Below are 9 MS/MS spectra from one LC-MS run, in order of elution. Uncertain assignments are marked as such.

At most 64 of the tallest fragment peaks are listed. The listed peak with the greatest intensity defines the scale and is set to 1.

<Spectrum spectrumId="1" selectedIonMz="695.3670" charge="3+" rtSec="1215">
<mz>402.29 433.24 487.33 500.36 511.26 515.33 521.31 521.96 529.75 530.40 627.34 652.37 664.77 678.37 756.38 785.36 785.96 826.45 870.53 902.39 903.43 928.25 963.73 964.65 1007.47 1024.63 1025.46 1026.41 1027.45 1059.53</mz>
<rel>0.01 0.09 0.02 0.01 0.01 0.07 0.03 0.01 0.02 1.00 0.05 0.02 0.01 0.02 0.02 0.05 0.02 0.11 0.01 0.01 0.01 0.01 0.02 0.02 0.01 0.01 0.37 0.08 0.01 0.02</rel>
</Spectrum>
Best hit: (tmt)-DGIPGSPGDPGK(tmt)DGGSGR 90%
Modified residues: a TMT 6/10/11-plex tag on the N-terminus and a TMT 6/10/11-plex tag on K12
Molecular formula: C81[13C]8H144N24[15N]2O31
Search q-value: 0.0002
Ions assigned:
ion	m/z
y9²⁺	530.40
b9	1025.46
b13²⁺	826.45
y5	433.24
b9 iso1	1026.41
b3	515.33
y15²⁺	785.36
y9-H2O²⁺	521.31
b5-NH3	652.37
a3	487.33
y9	1059.53

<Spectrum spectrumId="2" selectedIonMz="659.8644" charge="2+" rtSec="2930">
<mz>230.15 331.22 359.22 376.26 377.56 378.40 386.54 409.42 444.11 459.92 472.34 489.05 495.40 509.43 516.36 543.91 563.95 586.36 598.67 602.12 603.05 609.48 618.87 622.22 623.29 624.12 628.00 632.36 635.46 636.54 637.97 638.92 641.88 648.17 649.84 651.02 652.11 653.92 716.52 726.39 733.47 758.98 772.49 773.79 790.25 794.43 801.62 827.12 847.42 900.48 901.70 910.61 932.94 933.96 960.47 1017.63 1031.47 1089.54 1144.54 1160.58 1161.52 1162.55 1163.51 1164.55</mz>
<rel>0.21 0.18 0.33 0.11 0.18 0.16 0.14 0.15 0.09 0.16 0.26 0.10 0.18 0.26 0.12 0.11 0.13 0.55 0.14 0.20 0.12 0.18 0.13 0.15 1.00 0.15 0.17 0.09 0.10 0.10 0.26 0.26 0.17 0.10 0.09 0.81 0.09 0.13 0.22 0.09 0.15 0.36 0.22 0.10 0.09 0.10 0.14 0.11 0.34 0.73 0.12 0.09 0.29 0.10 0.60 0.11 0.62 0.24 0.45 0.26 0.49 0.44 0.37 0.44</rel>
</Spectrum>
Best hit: (tmt)-EINWQMIR 99%
Modified residues: a TMT 6/10/11-plex tag on the N-terminus
Molecular formula: C56[13C]4H96N15[15N]O15S
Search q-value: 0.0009
Ions assigned:
ion	m/z
precursor-H2O²⁺	651.02
b5	900.48
b6	1031.47
y7	960.47
b3	586.36
b7	1144.54
y6	847.42
b1	359.22
b2	472.34
b4	772.49
a1	331.22
y5	733.47

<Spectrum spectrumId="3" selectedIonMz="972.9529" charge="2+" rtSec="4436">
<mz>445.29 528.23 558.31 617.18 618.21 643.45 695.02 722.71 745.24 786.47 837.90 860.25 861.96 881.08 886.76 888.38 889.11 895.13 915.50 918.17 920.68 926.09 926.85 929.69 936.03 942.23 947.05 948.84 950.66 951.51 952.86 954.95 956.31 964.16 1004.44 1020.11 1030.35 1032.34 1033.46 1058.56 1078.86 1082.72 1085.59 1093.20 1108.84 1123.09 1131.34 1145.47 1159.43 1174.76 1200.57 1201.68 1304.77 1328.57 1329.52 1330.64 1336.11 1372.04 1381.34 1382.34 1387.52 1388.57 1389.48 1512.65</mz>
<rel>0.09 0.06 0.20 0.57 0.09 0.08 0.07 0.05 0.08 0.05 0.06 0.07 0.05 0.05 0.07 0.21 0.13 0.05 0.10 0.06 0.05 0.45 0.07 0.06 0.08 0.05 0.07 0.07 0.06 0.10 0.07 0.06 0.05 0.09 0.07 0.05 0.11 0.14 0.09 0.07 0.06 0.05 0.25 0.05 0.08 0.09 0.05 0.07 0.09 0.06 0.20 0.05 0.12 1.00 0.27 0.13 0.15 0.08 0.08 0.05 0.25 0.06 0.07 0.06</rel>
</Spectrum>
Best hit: (tmt)-SQLPMEGLDQPSC(nem)DA 99%
Modified residues: a TMT 6/10/11-plex tag on the N-terminus and N-ethylmaleimide on C13
Molecular formula: C78[13C]4H130N19[15N]O30S2
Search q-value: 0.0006
Ions assigned:
ion	m/z
b10	1328.57
y5	617.18
b10 iso1	1329.52
b8	1085.59
y12	1387.52
b3	558.31
b9	1200.57
y9	1030.35
b6	915.50
y10	1159.43
y5 iso1	618.21
precursor-H2O²⁺	964.16
b2	445.29
y6	745.24
y7	860.25
y12 iso1	1388.57
b12	1512.65
y8-NH3	956.31
b5	786.47
b9 iso1	1201.68

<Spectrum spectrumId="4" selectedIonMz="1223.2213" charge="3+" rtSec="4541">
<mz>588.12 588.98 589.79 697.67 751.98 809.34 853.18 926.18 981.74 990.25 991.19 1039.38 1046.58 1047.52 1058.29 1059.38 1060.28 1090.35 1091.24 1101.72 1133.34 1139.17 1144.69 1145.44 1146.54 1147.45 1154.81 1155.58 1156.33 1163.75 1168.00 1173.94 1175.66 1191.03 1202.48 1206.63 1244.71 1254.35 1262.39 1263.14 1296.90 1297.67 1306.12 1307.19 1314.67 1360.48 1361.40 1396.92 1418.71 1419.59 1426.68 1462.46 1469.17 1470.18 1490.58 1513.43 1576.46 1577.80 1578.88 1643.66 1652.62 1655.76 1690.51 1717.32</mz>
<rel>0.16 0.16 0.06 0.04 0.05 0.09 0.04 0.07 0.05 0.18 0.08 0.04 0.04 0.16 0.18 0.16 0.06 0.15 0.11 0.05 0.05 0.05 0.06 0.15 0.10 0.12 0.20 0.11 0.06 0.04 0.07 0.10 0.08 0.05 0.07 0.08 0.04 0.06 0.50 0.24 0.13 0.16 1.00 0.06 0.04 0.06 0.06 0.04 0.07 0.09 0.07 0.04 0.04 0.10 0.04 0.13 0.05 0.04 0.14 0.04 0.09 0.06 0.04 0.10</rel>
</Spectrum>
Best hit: (tmt)-EGSWEK(tmt)PNDDSFQNSGAQSSPETSMFESM 90%
Modified residues: a TMT 6/10/11-plex tag on the N-terminus and a TMT 6/10/11-plex tag on K6
Molecular formula: C149[13C]8H233N37[15N]2O58S2
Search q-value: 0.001
Ions assigned:
ion	m/z
b19²⁺	1262.39
b17²⁺	1154.81
y9	1058.29
b13²⁺	990.25
b15²⁺	1090.35
y10	1145.44
b20-H2O²⁺	1296.90
y10 iso1	1146.54
b10²⁺	809.34
b6	1175.66
b22²⁺	1418.71
b12²⁺	926.18
y12	1360.48
y12 iso1	1361.40
a7	1244.71
b23²⁺	1469.17

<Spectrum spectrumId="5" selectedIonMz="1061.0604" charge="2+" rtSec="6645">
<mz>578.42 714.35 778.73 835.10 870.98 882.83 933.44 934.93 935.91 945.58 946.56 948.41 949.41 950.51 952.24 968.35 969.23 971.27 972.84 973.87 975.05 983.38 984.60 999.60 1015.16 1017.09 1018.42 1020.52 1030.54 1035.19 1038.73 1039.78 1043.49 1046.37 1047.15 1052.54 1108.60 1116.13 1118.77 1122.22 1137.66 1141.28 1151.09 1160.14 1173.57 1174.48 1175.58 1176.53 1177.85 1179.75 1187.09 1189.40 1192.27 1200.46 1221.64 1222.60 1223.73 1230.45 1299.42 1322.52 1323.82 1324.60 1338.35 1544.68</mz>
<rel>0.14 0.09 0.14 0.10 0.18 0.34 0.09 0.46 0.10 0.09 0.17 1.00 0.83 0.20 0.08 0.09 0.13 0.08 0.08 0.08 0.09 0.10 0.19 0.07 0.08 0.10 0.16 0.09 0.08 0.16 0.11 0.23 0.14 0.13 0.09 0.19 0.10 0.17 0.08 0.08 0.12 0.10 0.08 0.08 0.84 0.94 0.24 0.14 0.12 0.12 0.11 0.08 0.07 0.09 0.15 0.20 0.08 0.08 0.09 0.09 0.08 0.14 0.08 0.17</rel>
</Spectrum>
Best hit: (tmt)-LQC(nem)VFLDPASAGIGYGR 60%
Ions assigned:
ion	m/z
y10	948.41
b7	1173.57
b9-NH3	1324.60
b5	945.58
a6	1030.54

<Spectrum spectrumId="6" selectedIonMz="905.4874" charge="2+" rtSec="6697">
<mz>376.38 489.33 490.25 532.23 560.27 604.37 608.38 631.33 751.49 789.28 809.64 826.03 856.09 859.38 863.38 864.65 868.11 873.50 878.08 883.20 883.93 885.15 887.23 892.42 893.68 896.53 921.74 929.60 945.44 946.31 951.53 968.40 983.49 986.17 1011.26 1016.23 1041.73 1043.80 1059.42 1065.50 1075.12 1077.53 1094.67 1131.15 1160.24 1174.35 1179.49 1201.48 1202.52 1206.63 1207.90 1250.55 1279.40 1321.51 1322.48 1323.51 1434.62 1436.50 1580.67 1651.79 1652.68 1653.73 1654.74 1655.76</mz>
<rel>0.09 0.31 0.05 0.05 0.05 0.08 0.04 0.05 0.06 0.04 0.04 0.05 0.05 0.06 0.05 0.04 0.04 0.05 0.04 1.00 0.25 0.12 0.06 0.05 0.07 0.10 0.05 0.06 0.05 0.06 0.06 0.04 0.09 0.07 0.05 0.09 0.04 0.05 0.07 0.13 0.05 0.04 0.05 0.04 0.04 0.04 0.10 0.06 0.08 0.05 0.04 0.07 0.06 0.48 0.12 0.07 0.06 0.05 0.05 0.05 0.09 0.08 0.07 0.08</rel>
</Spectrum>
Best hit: (tmt)-GSWAC(nem)SIFDLK(tmt) 99%
Modified residues: a TMT 6/10/11-plex tag on the N-terminus, N-ethylmaleimide on C5 and a TMT 6/10/11-plex tag on K11
Molecular formula: C78[13C]8H130N16[15N]2O22S
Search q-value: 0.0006
Ions assigned:
ion	m/z
b9	1321.51
y2	489.33
b9 iso1	1322.48
y7	1179.49
precursor-H2O²⁺	896.53
y1	376.38
y3	604.37
y8	1250.55
b7	1059.42
b5	859.38
b10	1434.62
y6	951.53
y4	751.49
b6	946.31
b3	560.27
b8	1206.63
a3	532.23
y2 iso1	490.25
b4	631.33

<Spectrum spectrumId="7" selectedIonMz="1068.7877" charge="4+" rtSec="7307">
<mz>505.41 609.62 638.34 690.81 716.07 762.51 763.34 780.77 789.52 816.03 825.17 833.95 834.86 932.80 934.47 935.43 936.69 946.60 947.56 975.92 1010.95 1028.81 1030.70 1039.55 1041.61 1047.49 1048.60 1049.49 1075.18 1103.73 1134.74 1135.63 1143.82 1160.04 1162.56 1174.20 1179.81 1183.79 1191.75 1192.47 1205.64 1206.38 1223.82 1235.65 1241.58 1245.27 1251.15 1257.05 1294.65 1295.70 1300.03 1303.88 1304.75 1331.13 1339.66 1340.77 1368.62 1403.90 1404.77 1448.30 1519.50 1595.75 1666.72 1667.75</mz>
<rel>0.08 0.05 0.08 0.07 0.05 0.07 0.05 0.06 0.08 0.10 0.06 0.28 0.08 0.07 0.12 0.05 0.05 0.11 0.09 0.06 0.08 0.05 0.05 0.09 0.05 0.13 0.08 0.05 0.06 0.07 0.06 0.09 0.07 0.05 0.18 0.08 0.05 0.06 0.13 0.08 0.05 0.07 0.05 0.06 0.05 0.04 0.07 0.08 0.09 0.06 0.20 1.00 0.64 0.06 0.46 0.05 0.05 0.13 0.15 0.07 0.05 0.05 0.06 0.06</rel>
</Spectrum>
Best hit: (tmt)-SITNSTLTSTGSSEAPVSFDGLPLEEEVMEGDGSLEK(tmt) 90%
Modified residues: a TMT 6/10/11-plex tag on the N-terminus and a TMT 6/10/11-plex tag on K37
Molecular formula: C176[13C]8H297N41[15N]2O70S
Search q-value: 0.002
Ions assigned:
ion	m/z
y22²⁺	1303.88
b15²⁺	833.95
y11-H2O	1404.77
y24²⁺	1403.90
b8	1047.49
b22²⁺	1191.75
y7	934.47
b7	946.60
y22-H2O²⁺	1294.65
y2	505.41
b8 iso1	1048.60
y5	762.51
b15	1666.72
b10	1235.65
b15 iso1	1667.75
b9	1134.74
b8-NH3	1030.70
y27²⁺	1519.50
y5 iso1	763.34
y7 iso1	935.43
y20²⁺	1205.64
b14	1595.75

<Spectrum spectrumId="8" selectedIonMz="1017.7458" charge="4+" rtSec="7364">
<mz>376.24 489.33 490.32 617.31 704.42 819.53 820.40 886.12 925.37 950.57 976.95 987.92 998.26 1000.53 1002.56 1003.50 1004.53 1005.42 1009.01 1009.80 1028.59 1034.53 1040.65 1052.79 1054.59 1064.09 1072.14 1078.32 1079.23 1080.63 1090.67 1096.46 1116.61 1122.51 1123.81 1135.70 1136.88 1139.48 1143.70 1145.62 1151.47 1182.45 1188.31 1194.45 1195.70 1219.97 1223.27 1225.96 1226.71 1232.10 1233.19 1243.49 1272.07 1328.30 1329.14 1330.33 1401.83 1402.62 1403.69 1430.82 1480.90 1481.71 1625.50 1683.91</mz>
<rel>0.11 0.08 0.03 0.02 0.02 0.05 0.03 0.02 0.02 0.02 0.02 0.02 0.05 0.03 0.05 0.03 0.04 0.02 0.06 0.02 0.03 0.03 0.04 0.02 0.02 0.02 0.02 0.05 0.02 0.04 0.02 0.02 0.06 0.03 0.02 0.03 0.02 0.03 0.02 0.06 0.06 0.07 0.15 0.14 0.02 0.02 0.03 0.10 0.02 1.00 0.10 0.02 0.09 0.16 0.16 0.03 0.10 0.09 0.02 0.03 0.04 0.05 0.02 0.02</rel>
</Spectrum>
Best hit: (tmt)-VTDETSGC(nem)SLTC(nem)AQFHPDGLIFGTGTMDSQIK(tmt) 90%
Modified residues: a TMT 6/10/11-plex tag on the N-terminus, N-ethylmaleimide on C8, N-ethylmaleimide on C12 and a TMT 6/10/11-plex tag on K32
Molecular formula: C170[13C]8H277N41[15N]2O59S3
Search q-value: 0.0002
Ions assigned:
ion	m/z
b21²⁺	1328.30
y1	376.24
b22²⁺	1401.83
b20²⁺	1272.07
y2	489.33
y5	819.53
b16²⁺	1080.63
b24²⁺	1480.90
y2 iso1	490.32
y7-NH3	1034.53
y4	704.42
y8-H2O	1090.67
y3	617.31
y6	950.57

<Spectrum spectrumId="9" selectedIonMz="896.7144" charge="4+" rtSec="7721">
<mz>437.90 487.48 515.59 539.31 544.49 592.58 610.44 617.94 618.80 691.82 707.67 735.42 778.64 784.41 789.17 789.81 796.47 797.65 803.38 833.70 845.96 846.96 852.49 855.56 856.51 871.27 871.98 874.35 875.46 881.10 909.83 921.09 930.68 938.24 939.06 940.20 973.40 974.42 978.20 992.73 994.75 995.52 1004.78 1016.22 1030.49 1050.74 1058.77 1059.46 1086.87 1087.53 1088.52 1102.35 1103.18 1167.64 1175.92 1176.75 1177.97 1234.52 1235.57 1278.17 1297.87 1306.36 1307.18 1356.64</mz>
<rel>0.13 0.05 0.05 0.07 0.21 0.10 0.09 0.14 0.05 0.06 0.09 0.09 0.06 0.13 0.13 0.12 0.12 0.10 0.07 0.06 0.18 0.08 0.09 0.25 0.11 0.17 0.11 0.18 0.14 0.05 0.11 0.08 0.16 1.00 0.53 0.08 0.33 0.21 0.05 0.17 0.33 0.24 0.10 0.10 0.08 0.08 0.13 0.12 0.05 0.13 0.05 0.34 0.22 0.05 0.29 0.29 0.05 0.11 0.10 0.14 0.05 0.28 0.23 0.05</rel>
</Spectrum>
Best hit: (tmt)-QDSNEAVGGFFSQIGQLYMVHHLWAYK(tmt) 99%
Modified residues: a TMT 6/10/11-plex tag on the N-terminus and a TMT 6/10/11-plex tag on K27
Molecular formula: C160[13C]8H245N39[15N]2O44S
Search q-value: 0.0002
Ions assigned:
ion	m/z
y13²⁺	938.24
y16²⁺	1102.35
y14²⁺	994.75
b7	973.40
y17²⁺	1175.92
y20²⁺	1306.36
b14²⁺	855.56
b7 iso1	974.42
b6	874.35
y20³⁺	871.27
y10²⁺	789.17
y15²⁺	1058.77
b9	1087.53
y17³⁺	784.41
y4	796.47
b10	1234.52
b17²⁺	1004.78
b10 iso1	1235.57
y7²⁺	592.58
y9²⁺	707.67
y3	610.44
b8	1030.49
y2	539.31
b5	803.38
b9 iso1	1088.52

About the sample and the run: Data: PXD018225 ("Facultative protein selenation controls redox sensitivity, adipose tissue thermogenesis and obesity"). This sample is of Mus musculus origin. Protease: trypsin. Note that the data were acquired on LTQ Orbitrap Velos with CID fragmentation. The fragment scans are low resolution (about ±0.5 m/z).